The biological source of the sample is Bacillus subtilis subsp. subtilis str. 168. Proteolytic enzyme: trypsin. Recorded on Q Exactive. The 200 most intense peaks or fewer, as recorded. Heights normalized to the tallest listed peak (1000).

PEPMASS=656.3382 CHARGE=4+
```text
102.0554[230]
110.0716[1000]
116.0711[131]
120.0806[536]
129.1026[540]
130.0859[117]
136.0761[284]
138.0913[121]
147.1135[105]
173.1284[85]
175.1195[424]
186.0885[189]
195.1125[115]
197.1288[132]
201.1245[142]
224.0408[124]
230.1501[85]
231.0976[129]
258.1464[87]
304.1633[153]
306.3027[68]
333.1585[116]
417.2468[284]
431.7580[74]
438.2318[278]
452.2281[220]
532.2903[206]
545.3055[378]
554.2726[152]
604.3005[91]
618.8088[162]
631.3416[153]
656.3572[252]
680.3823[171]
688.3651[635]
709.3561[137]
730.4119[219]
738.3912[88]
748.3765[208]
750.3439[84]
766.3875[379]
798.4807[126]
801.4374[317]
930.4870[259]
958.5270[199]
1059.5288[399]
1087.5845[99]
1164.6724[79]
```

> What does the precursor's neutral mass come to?
By the relation M = (m/z − 1.00728) × 4, M is 2621.324 Da.

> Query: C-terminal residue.
Arginine, symbol R.

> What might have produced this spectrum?
LRFDFSHFGQVTKEELE(me)QIER (confidence 90%)

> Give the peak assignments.
y1 175.12, y2 304.16, y3 417.25, y4 545.31, y5 688.37, y7 930.49, y8 1059.53, b4 532.29, b6 766.39, b7++ 452.23, b9++ 554.27, b6-H2O 748.38, b12-H2O++ 709.36, a6 738.39, int VT-CO 173.13, int GQ 186.09, int VT 201.12, int TK 230.15, int KE 258.15, int FGQ 333.16, immonium E 102.06, immonium H 110.07, immonium F 120.08

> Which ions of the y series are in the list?
y1, y2, y3, y4, y5, y7 and y8.

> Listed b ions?
b4, b6, b7 and b9.

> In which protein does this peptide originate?
Alanine--tRNA ligase (alaS, O34526), residues 596 to 616.